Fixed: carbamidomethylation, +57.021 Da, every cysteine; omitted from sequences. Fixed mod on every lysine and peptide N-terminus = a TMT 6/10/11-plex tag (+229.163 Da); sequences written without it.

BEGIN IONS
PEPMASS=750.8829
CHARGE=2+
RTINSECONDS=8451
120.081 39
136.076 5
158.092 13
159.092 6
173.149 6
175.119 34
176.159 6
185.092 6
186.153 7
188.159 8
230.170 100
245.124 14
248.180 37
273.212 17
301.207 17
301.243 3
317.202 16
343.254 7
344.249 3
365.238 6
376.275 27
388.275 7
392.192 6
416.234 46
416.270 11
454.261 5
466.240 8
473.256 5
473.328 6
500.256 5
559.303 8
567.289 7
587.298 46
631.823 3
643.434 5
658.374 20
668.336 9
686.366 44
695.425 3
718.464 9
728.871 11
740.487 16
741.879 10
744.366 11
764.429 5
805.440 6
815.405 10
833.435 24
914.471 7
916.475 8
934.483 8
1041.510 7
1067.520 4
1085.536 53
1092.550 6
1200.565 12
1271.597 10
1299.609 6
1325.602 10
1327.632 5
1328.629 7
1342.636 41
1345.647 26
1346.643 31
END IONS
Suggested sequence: ADGNVFTTGFSR (0.99)
Mods: only the fixed ones
Elemental formula: C63[13C]4H102N17[15N]O21
Monoisotopic mass: 1499.7571 Da
Share of listed intensity explained: 60%
Bond coverage: 10 of 11
Protein: Coronin-1C (CORO1C, Q9ULV4)
Protein positions: 228-239
Precursor neutral mass: 1499.751 Da
Specificity: one end was not made by the enzyme
Order taken from the database: F10-S11
Labelled peaks: {"y1": 175.119, "y4": 466.240, "y5": 567.289, "y6": 668.336, "y7": 815.405, "y8": 914.471, "y10": 1085.536, "y11": 1200.565, "b1": 301.207, "b2": 416.234, "b3": 473.256, "b4": 587.298, "b5": 686.366, "b6": 833.435, "b7": 934.483, "b9": 1092.550, "y1-NH3": 158.092, "y2-NH3": 245.124, "y3-NH3": 392.192, "y10-H2O": 1067.520, "b7-H2O": 916.475, "a1": 273.212, "a4": 559.303, "a5": 658.374, "a6": 805.440, "prec-H2O²⁺": 741.879, "F immonium": 120.081, "whole tag": 230.170}

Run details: The sample under study is from Homo sapiens. Sample details: material: lung tissue; clinical group: never-smoker lung adenocarcinoma without EGFR or ALK alteration; extract: tryptic peptides, high-pH reversed-phase fraction, global proteome; fraction: 21. Enzyme: trypsin. For these measurements the instrument was Q Exactive and fragmentation was done by HCD.